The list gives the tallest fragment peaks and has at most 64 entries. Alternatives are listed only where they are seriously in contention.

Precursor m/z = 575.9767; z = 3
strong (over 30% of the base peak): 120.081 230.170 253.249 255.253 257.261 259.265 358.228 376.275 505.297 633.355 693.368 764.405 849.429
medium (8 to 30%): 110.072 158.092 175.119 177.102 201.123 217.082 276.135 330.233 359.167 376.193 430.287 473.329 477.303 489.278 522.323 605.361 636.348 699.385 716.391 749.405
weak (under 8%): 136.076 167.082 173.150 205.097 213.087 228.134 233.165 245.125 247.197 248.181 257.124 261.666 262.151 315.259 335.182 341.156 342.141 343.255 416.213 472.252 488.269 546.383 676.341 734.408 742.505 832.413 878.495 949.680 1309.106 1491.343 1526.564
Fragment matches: {"y1 +R": 175.119, "y2 +S": 262.151, "y3 +N": 376.193, "y4 +L": 489.278, "y5 +F": 636.348, "y6 +G": 693.368, "y7 +A": 764.405, "b1 +(tmt)-Q": 358.228, "b2 +F": 505.297, "b3 +Q": 633.355, "b4 +T": 734.408, "b5 +D": 849.429, "y1-NH3": 158.092, "y2-NH3": 245.125, "y3-NH3": 359.167, "y4-NH3": 472.252, "y6-NH3": 676.341, "b2-NH3": 488.269, "b4-H2O": 716.391, "a1": 330.233, "a2": 477.303, "a3": 605.361, "GF-CO internal": 177.102, "GF internal": 205.097, "TD internal": 217.082, "LN internal": 228.134, "FQ internal": 276.135, "imm. F": 120.081, "whole tag": 230.170}
Interpretation: (tmt)-QFQTDLAGFLNSR
Chance of being right: 0.99
Alternative assignments: n/a
PTMs: a TMT 6/10/11-plex tag on the N-terminus
Formula: C74[13C]4H121N20[15N]O23
Calculated monoisotopic mass: 1724.9049 Da
Precursor mass error: +2.0 ppm
Matched intensity: 62%
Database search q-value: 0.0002
Neutral mass: 1724.908 Da
Order taken from the database: none

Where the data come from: The sample originates from Lathyrus oleraceus subsp. oleraceus. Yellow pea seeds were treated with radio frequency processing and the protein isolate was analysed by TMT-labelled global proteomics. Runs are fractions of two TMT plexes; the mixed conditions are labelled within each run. Experimental condition: material: seed protein isolate. Proteins were cut into peptides with trypsin. Acquisition instrument: Q Exactive.